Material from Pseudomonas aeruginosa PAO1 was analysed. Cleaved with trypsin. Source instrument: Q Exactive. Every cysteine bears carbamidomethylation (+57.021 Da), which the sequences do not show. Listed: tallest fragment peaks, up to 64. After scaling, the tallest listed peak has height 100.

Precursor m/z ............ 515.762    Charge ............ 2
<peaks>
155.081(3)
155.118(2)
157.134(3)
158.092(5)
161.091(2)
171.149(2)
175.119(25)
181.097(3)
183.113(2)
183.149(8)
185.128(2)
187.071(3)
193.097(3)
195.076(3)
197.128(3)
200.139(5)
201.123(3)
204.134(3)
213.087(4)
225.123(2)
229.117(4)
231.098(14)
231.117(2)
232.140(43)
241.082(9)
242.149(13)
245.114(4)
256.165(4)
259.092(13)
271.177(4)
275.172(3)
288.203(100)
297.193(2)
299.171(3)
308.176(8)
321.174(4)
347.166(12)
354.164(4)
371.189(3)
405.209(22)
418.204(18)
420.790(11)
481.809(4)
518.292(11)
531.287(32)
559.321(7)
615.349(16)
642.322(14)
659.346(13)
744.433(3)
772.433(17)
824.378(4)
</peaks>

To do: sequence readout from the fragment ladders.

Neutral precursor mass: 1029.509 Da, from m/z 515.762 at charge 2+.

y ladder, starting at 19.018 for water plus a proton, read from the C-terminus:
y1 175.119: +156.101 = R
y2 232.140: +57.021 = G
y3 347.166: +115.026 = D
y4 418.204: +71.038 = A
y5 531.287: +113.083 = L/I
y6 659.346: +128.059 = Q
y7 772.433: +113.087 = L/I
From the final y ion to the whole peptide (MH+): 258.08 = tentatively E + E

Together the steps give (258.08 Da)LQLADGR, with each open stretch written as its mass. L is written for L/I.

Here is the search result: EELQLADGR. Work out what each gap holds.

258.08: EE, 258.085 by calculation
Calculated mass 1029.509 Da; observed 1029.509 Da.

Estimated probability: 99%
What each peak is: 232.14 [y2+], 531.29 [y5+], 175.12 [y1+], 418.20 [y4+], 772.43 [y7+], 231.10 [a2+], 642.32 [y6-NH3+], 659.35 [y6+], 242.15 [int LQ], 259.09 [b2+], 347.17 [y3+], 241.08 [b2-H2O+], 158.09 [y1-NH3+], 354.16 [b3-H2O+], 321.17 [y6-H2O++], 157.13 [int LA-CO], 187.07 [int AD], 371.19 [int ELQ], 185.13 [int LA]